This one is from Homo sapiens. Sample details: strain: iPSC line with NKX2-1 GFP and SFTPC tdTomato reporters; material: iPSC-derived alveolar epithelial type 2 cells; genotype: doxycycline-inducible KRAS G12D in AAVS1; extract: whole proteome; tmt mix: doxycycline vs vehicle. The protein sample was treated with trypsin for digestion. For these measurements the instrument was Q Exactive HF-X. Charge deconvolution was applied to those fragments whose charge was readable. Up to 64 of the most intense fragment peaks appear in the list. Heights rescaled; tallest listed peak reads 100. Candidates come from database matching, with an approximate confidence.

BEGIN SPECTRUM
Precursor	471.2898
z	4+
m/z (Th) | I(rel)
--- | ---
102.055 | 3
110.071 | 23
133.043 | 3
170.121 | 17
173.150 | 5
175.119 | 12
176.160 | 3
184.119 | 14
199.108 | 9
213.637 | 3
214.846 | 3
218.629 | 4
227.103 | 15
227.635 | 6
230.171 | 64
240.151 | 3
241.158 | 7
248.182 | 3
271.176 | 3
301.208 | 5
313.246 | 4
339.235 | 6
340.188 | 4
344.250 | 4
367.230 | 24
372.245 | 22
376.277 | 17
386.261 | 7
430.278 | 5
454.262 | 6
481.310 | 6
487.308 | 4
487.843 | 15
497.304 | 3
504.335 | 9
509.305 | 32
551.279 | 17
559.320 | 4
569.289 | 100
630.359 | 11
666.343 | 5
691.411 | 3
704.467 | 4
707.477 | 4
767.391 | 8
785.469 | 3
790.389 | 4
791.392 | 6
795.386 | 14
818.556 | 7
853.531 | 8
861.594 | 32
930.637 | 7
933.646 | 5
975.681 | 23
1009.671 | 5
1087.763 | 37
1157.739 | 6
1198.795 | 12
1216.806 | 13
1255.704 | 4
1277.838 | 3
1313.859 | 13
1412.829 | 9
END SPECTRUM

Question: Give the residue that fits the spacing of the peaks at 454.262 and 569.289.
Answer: They sit 115.027 apart, and that matches aspartate (D) (residue mass 115.027).

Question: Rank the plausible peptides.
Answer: [+229.1629]-HSDPELLK[+229.1629]QK[+229.1629]
Certainty: near certain

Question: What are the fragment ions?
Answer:
  376.28 y(1)
  504.34 y(2)
  861.59 y(3)
  487.84 y(4)(2+)
  1087.76 y(5)
  1216.81 y(6)
  1313.86 y(7)
  367.23 b(1)
  184.12 b(1)(2+)
  454.26 b(2)
  227.64 b(2)(2+)
  569.29 b(3)
  666.34 b(4)
  795.39 b(5)
  487.31 y(2)-NH3
  1198.80 y(6)-H2O
  218.63 b(2)-H2O(2+)
  551.28 b(3)-H2O
  339.24 a(1)
  767.39 a(5)
  199.11 internal PE-CO
  227.10 internal PE
  340.19 internal PEL
  102.06 immonium E
  110.07 immonium H
  230.17 whole tag

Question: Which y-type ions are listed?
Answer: y1, y2, y3, y4, y5, y6 and y7.

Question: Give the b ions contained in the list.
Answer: b1, b2, b3, b4 and b5.